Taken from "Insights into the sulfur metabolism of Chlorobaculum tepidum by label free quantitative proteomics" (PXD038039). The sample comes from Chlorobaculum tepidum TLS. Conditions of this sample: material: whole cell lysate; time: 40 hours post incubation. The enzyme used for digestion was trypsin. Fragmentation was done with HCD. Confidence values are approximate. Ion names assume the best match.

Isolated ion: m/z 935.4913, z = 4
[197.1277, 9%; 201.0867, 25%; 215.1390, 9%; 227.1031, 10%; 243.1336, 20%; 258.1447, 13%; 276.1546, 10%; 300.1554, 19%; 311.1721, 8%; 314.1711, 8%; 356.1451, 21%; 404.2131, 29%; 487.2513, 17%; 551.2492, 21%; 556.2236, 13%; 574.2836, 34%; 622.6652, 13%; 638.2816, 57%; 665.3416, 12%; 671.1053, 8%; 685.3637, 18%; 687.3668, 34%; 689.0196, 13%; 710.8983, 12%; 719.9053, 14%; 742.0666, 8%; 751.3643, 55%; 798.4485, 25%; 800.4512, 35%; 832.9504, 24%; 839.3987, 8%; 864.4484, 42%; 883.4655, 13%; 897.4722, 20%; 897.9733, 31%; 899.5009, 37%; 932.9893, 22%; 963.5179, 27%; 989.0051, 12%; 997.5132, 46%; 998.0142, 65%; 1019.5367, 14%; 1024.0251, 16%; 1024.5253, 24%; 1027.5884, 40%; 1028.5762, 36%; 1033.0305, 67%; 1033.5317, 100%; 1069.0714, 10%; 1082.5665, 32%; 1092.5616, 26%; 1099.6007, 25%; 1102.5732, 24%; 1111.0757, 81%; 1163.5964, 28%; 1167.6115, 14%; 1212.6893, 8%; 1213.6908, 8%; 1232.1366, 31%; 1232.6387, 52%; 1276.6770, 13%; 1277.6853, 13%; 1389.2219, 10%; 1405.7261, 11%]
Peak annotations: 1033.5317 is b19++ 13C | 1111.0757 is b21++ | 1033.0305 is b19++ | 998.0142 is b18++ 13C | 638.2816 is y6 | 751.3643 is y7 | 1232.6387 is b23++ 13C | 997.5132 is b18++ | 864.4484 is y8 | 1027.5884 is b9 | 899.5009 is b8 | 800.4512 is y8-CH4SO | 574.2836 is y6-CH4SO | 687.3668 is y7-CH4SO | 1082.5665 is b20++ | 1232.1366 is b23++ | 897.9733 is b16++ 13C | 404.2131 is y4 | 1163.5964 is y11 | 963.5179 is y9 | 1092.5616 is y10 | 201.0867 is int. EA | 1099.6007 is y11-CH4SO | 798.4485 is b7 | 1024.5253 is b19-NH3++ | 832.9504 is b15++ | 932.9893 is b17++ | 551.2492 is y5 | 356.1451 is int. PEE | 243.1336 is int. EL | 897.4722 is b16++ | 300.1554 is int. EAV | 685.3637 is b6 | 487.2513 is y5-CH4SO | 1024.0251 is b19-H2O++ | 1167.6115 is b22++ | 719.9053 is b13++ | 1277.6853 is y12 13C | 556.2236 is int. PEEAE | 258.1447 is y2-H2O | 689.0196 is b19+++ | 1276.6770 is y12 | 710.8983 is b13-H2O++ | 665.3416 is b18+++ | 989.0051 is b18-NH3++ | 1405.7261 is y13 | 227.1031 is int. PE | 276.1546 is y2 | 197.1277 is int. PV | 215.1390 is int. LT | 1213.6908 is y12-CH4SO 13C | 311.1721 is int. PVN | 1212.6893 is y12-CH4SO | 314.1711 is int. ELA
Best hit: TALRNELTKPVNTPEEAEAVGIELAEVLLSM[Oxidation]GAEK
Posterior probability: 99%
PTMs: oxidation on M31
Molecular formula: C161H272N42O57S
Theoretical neutral mass: 3737.9397 Da
Bonds covered: 23 of 34
Order taken from the database: T1-E6, P10-T13, P14-E15, G32-A33, E34-K35